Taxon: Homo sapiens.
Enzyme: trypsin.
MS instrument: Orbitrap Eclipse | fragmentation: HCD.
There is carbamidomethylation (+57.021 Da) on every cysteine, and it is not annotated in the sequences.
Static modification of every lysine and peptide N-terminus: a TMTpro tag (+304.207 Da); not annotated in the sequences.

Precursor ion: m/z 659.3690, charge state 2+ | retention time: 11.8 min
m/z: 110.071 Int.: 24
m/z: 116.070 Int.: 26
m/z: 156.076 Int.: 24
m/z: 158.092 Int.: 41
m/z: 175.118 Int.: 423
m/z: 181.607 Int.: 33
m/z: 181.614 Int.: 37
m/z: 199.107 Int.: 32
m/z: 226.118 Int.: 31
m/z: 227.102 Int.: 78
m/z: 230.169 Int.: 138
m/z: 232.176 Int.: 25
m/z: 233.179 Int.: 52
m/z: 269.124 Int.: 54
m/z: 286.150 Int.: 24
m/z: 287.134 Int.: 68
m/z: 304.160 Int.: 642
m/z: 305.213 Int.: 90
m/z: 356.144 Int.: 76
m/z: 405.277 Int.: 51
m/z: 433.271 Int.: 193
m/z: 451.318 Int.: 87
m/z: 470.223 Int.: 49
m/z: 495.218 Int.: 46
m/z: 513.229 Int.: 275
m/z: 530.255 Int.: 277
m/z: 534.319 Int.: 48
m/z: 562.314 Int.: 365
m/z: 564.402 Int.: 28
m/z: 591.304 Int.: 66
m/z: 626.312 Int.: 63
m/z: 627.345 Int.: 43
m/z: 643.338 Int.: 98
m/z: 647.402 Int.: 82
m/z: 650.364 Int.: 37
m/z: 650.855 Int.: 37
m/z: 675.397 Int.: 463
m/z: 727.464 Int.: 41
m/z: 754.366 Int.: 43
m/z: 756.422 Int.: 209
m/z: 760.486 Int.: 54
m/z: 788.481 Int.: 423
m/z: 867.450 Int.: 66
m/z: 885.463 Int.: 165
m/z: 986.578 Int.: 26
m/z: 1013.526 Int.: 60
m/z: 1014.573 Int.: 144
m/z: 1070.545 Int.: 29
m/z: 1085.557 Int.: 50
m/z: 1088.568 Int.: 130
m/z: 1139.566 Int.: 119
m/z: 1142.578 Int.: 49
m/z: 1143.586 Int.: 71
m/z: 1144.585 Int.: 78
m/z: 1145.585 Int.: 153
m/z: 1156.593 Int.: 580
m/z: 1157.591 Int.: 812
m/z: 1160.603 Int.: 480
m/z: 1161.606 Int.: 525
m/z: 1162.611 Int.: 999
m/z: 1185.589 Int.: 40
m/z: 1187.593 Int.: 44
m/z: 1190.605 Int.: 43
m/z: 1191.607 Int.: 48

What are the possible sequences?
1. QEILPEER 99%

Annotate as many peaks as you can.
304.160	y2
675.397	b3
175.118	y1
788.481	b4
562.314	b2
530.255	y4
513.229	y4-NH3
756.422	y6
433.271	b1
885.463	y7
1014.573	b6
643.338	y5
305.213	cleaved tag
647.402	a3
227.102	int(PE)
356.144	int(PEE)
287.134	y2-NH3
867.450	y7-H2O
626.312	y5-NH3
760.486	a4
405.277	a1
534.319	a2
158.092	y1-NH3
650.364	p-H2O^2
650.855	p-NH3^2
199.107	int(PE-CO)
986.578	a6
286.150	y2-H2O